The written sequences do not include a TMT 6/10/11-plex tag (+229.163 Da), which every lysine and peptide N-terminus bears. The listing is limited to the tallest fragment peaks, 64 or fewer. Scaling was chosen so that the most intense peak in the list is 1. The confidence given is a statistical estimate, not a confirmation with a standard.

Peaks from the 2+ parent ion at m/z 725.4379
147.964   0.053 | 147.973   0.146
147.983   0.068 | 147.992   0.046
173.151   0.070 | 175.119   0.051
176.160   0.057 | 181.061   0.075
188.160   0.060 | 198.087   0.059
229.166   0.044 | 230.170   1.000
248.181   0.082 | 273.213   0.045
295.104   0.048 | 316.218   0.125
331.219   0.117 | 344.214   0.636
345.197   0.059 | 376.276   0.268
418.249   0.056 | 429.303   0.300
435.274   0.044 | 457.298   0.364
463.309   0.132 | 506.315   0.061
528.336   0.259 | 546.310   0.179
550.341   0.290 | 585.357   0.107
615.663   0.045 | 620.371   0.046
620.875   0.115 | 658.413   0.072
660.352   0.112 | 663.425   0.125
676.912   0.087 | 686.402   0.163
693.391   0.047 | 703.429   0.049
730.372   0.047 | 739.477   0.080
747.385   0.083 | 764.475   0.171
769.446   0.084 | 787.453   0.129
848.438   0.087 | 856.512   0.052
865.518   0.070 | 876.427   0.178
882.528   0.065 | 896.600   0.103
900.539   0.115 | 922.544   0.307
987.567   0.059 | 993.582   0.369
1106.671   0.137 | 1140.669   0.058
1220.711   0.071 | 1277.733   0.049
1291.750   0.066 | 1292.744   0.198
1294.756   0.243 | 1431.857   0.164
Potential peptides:
1. NIAGTTLSSK: 99%
Modified residues: only the fixed ones
Formula: C57[13C]8H114N14[15N]2O20
Calculated monoisotopic mass: 1448.8604 Da
Precursor mass error: +0.6 ppm
From protein: T-complex protein 1 subunit beta (LOC100686930, A0A8C0QNN5)
Species: Canis lupus
Cleavage: one end was not made by the enzyme
Fragment assignments: 376.276 = y1; 463.309 = y2; 550.341 = y3; 663.425 = y4; 764.475 = y5; 865.518 = y6; 922.544 = y7; 993.582 = y8; 1106.671 = y9; 344.214 = b1; 457.298 = b2; 528.336 = b3; 585.357 = b4; 686.402 = b5; 787.453 = b6; 900.539 = b7; 987.567 = b8; 769.446 = b6-H2O; 882.528 = b7-H2O; 316.218 = a1; 429.303 = a2; 658.413 = a5; 230.170 = intact tag

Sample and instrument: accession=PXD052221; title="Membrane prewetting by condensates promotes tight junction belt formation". The sample comes from Canis lupus familiaris. The sample: strain: MDCK-II. Digestion protease: trypsin. Spectra were acquired on Orbitrap Fusion Lumos.